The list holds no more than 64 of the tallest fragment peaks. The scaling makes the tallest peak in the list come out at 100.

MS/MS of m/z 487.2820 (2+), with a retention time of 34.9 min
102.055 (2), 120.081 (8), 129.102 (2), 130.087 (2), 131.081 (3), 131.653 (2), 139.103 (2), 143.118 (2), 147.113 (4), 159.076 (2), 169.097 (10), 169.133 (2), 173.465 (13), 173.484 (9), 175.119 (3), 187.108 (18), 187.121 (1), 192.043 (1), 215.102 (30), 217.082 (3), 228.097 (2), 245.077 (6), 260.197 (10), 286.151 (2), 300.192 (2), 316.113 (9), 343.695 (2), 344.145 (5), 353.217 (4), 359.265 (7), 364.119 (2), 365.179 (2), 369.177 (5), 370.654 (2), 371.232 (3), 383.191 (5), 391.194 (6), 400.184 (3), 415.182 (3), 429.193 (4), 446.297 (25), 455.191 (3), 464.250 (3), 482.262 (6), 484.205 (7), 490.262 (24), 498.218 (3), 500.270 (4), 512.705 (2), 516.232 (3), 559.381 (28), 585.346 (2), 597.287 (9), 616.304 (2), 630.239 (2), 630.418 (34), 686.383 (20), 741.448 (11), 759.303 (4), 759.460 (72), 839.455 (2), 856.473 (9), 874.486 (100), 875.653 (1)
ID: VDEALSVLK (0.99)
Chemical formula: C43H76N10O15
Monoisotopic mass: 972.5492 Da
Explained intensity: 68%
Cleavages seen: 8 of 8
Protein match: Polyadenylate-binding protein (SJAG_01222, B6K033)
Neutral mass: 972.549 Da
Residues the ladder does not order: none
Peaks accounted for:
102.06  immonium E
129.10  y1-H2O
130.09  y1-NH3
147.11  y1
187.11  a2
215.10  b2
217.08  int(DE-CO)
245.08  int(DE)
260.20  y2
300.19  int(LSV)
316.11  int(DEA)
344.15  b3
359.27  y3
371.23  y7-H2O++
415.18  b4
446.30  y4
559.38  y5
597.29  b6-H2O
630.42  y6
741.45  y7-H2O
759.46  y7
856.47  y8-H2O
874.49  y8

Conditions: Taxon: Schizosaccharomyces japonicus. The sample: material: vegetative cells; genotype: Pab2-TurboID fusion; treatment: bait: Pab2-TurboID proximity labeling; extract: streptavidin enrichment of biotinylated proteins. Digest: trypsin. Setup: Orbitrap Fusion, HCD.